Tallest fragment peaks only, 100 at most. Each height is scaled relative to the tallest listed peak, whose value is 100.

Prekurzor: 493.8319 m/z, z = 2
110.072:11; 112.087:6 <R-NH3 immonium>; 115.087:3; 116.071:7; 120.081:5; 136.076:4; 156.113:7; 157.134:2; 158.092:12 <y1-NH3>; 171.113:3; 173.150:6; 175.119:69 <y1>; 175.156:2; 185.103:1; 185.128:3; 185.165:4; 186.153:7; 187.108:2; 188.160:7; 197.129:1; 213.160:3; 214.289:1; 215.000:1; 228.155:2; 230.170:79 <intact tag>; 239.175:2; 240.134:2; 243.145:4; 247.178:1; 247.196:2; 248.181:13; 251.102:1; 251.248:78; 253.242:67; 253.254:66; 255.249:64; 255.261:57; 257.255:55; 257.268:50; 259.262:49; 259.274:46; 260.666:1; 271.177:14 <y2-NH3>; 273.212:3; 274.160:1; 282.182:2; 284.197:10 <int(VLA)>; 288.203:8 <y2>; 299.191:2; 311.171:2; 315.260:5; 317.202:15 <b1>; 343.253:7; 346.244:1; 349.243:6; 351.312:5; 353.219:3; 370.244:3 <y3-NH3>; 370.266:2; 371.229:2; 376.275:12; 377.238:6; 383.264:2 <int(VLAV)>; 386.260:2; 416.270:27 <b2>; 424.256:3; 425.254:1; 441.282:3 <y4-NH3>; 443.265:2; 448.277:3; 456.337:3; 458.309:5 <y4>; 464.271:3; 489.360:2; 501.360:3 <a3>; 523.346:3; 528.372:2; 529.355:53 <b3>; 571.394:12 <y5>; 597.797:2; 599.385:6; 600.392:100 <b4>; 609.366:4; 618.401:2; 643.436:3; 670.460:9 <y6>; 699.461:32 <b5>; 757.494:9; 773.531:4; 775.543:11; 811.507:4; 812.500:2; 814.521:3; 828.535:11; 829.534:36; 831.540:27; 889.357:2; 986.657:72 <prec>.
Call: [+229.1629]-SVLAVIR, probable
PTMs: a TMT 6/10/11-plex tag on the N-terminus
Chemical formula: C42[13C]4H84N11[15N]O11
Calculated monoisotopic mass: 985.6487 Da
Bonds covered: 6 of 6
Precursor neutral mass: 985.649 Da
Residues whose order the peaks leave open: none

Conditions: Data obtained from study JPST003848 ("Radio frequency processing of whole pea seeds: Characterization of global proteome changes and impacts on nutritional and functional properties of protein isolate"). The sample material stems from Lathyrus oleraceus subsp. oleraceus. Sample conditions: material: seed protein isolate. For digestion, trypsin was used. Run on Q Exactive.